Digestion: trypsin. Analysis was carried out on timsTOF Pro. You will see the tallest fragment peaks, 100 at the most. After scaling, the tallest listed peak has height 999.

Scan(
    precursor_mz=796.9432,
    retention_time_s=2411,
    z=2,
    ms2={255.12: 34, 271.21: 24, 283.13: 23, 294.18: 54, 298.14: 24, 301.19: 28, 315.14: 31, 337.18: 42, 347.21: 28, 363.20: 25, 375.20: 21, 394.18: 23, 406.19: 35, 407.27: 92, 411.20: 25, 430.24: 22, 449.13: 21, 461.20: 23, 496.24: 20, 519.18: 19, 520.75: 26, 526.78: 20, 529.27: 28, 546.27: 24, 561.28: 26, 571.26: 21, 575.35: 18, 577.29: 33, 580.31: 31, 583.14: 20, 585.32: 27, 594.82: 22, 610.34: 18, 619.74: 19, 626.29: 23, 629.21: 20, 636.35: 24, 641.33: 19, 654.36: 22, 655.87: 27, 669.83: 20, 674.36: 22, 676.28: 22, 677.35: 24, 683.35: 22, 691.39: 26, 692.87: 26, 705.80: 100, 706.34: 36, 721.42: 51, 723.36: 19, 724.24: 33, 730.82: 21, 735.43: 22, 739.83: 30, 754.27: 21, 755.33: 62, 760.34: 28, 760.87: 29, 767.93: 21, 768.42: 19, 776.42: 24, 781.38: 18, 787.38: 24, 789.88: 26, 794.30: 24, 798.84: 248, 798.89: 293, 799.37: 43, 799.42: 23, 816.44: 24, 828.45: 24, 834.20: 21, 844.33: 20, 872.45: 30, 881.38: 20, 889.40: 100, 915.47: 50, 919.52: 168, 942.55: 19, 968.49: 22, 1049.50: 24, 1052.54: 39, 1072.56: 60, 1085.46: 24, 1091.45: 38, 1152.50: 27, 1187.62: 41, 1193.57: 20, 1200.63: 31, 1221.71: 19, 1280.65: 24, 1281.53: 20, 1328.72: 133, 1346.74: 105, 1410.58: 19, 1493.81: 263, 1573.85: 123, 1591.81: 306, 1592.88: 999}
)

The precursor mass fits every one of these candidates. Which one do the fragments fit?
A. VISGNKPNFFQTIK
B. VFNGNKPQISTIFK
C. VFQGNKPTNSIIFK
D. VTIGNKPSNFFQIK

Candidate C.

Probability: 99%
Fragment annotation:
| m/z | ion |
|---|---|
| 1592.88 | precursor |
| 1493.81 | y13 |
| 919.52 | y8 |
| 1328.72 | y12-H2O |
| 1346.74 | y12 |
| 407.27 | y3 |
| 294.18 | y2 |
| 721.42 | y6 |
| 872.45 | b8 |
| 347.21 | a3 |
| 546.27 | b5 |
| 968.49 | b9-H2O |
| 674.36 | b6 |
| 375.20 | b3 |